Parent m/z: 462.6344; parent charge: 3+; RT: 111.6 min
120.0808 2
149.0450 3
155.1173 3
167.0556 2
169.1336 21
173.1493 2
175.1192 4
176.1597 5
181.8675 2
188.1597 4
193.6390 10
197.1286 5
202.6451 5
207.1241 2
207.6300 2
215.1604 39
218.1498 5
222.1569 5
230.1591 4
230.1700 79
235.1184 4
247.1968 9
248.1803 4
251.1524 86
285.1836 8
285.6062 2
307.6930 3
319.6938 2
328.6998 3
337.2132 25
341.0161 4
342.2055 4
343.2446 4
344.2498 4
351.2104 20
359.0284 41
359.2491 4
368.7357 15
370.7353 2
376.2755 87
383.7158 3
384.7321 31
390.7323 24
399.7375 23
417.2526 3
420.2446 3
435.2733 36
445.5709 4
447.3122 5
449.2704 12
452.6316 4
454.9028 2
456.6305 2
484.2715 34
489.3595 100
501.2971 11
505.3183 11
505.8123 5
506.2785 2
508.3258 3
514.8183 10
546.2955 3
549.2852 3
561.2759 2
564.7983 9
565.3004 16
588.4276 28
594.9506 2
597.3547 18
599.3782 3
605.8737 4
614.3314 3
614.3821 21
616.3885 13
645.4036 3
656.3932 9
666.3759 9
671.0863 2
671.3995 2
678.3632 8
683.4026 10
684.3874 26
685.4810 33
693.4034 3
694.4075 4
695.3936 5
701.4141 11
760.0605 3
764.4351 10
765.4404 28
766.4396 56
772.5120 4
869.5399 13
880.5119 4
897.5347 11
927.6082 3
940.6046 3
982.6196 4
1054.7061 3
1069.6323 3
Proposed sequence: (tmt)-REVSPVLK(tmt) (likely, 75%)
Assignments: 193.6390 b1^2, 230.1700 whole tag, 307.6930 b3^2, 342.2055 b4-18^2, 343.2446 y4^2, 351.2104 b4^2, 359.2491 y1-17, 376.2755 y1, 390.7323 b5-18^2, 399.7375 b5^2, 449.2704 b6^2, 456.6305 precursor-18^3, 489.3595 y2, 505.8123 b7^2, 588.4276 y3, 597.3547 b3-17, 614.3821 b3, 683.4026 b4-18, 684.3874 b4-17, 685.4810 y4, 701.4141 b4, 772.5120 y5, 869.5399 a6, 880.5119 b6-17, 897.5347 b6, 982.6196 y7-18

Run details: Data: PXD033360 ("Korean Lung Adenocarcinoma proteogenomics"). The sample is from Homo sapiens. Sample details: material: lung tissue; clinical group: never-smoker lung adenocarcinoma without EGFR or ALK alteration; extract: tryptic peptides, high-pH reversed-phase fraction, global proteome; fraction: 8. The protease used was trypsin. Acquisition: HCD on Q Exactive.